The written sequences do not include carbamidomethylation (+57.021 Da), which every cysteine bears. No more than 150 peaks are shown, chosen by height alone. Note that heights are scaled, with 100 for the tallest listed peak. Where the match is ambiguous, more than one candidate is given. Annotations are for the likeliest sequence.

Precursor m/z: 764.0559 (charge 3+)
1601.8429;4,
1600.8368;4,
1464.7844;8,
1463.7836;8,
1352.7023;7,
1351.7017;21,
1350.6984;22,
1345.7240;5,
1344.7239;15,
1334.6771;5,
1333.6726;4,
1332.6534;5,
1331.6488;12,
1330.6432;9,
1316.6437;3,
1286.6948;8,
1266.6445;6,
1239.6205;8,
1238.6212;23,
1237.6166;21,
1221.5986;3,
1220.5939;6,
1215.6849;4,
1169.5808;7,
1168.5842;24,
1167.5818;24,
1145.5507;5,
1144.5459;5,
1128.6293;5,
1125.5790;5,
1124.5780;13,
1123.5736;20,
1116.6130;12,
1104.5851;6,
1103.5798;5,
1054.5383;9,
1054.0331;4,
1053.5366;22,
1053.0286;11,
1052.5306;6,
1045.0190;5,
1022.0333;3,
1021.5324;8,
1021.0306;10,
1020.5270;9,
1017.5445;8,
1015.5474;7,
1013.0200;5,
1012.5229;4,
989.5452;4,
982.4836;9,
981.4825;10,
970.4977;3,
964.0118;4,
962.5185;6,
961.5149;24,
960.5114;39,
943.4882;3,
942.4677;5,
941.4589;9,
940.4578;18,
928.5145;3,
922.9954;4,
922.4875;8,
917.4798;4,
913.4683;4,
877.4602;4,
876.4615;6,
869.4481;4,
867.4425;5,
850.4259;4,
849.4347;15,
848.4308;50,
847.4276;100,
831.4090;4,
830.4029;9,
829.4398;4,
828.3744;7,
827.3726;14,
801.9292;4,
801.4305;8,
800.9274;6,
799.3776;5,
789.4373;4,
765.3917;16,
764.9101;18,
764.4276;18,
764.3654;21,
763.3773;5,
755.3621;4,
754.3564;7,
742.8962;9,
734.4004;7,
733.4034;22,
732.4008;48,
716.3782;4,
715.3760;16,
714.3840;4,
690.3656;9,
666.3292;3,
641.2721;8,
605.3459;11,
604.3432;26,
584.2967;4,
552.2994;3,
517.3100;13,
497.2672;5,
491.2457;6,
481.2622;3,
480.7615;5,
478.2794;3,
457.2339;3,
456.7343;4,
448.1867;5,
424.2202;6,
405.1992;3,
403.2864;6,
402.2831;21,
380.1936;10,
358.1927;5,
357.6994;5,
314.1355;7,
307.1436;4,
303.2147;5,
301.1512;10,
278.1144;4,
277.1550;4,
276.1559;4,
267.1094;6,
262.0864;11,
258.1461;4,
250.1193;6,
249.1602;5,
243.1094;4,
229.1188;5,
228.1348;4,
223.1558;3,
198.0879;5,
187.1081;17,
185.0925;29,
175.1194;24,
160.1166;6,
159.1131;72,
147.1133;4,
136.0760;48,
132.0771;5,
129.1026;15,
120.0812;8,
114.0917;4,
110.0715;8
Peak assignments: 175.1194: y1 +R, 303.2147: y2 +K, 402.2831: y3 +V, 517.3100: y4 +D, 604.3432: y5 +S, 732.4008: y6 +Q, 847.4276: y7 +D, 424.2202: y7^2+, 960.5114: y8 +L, 480.7615: y8^2+, 1123.5736: y9 +Y, 1237.6166: y10 +N, 1350.6984: y11 +L, 1463.7836: y12 +I, 1600.8368: y13 +H, 800.9274: y13^2+, 1052.5306: y17^2+, 187.1081: b2 +SV, 301.1512: b3 +N, 448.1867: b4 +M[+15.9949], 827.3726: b7 +LEH, 940.4578: b8 +I, 1053.5366: b9 +L, 1167.5818: b10 +N, 584.2967: b10^2+, 1330.6432: b11 +Y, 714.3840: y6-H2O, 715.3760: y6-NH3, 357.6994: y6-H2O^2+, 358.1927: y6-NH3^2+, 830.4029: y7-NH3, 943.4882: y8-NH3, 1220.5939: y10-NH3, 1020.5270: y17-CH4SO^2+, 497.2672: b5-CH4SO, 763.3773: b7-CH4SO, 876.4615: b8-CH4SO, 989.5452: b9-CH4SO, 1103.5798: b10-CH4SO, 1266.6445: b11-CH4SO, 159.1131: a2, 799.3776: a7, 228.1348: internal LN, 229.1188: internal LD, 249.1602: internal YL-CO, 250.1193: internal NY-CO, 262.0864: internal NM[+15.9949], 267.1094: internal EH, 277.1550: internal YL, 278.1144: internal NY, 380.1936: internal LEH, 478.2794: internal HILN, 110.0715: Imm-H, 136.0760: Imm-Y, 160.1166: a2 isotope, 403.2864: y3 isotope, 481.2622: y8^2+ isotope, 605.3459: y5 isotope, 716.3782: y6-NH3 isotope, 733.4034: y6 isotope, 734.4004: y6 2nd isotope, 801.4305: y13^2+ isotope, 801.9292: y13^2+ 2nd isotope, 828.3744: b7 isotope, 831.4090: y7-NH3 isotope, 848.4308: y7 isotope, 849.4347: y7 2nd isotope, 850.4259: y7 3rd isotope, 877.4602: b8-CH4SO isotope, 941.4589: b8 isotope, 942.4677: b8 2nd isotope, 961.5149: y8 isotope, 962.5185: y8 2nd isotope, 1021.0306: y17-CH4SO^2+ isotope, 1021.5324: y17-CH4SO^2+ 2nd isotope, 1022.0333: y17-CH4SO^2+ 3rd isotope, 1053.0286: y17^2+ isotope, 1054.5383: b9 isotope, 1104.5851: b10-CH4SO isotope, 1124.5780: y9 isotope, 1125.5790: y9 2nd isotope, 1168.5842: b10 isotope, 1169.5808: b10 2nd isotope, 1221.5986: y10-NH3 isotope, 1238.6212: y10 isotope, 1239.6205: y10 2nd isotope, 1331.6488: b11 isotope, 1332.6534: b11 2nd isotope, 1333.6726: b11 3rd isotope, 1351.7017: y11 isotope, 1352.7023: y11 2nd isotope, 1464.7844: y12 isotope, 1601.8429: y13 isotope
Call: SVNM[+15.9949]LEHILNYLDQSDVKR
How sure: high
Modifications: oxidation on M4
Matched intensity: 75%
Order not fixed by the main ion series: S1-V2, L5-E6

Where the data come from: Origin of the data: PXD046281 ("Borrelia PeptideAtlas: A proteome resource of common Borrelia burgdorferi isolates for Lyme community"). Derived from Borreliella burgdorferi. Sample conditions: run type: fraction series; strain: B31-5A4; extract: total proteome, high pH reversed-phase fractionation; fraction: fraction 12.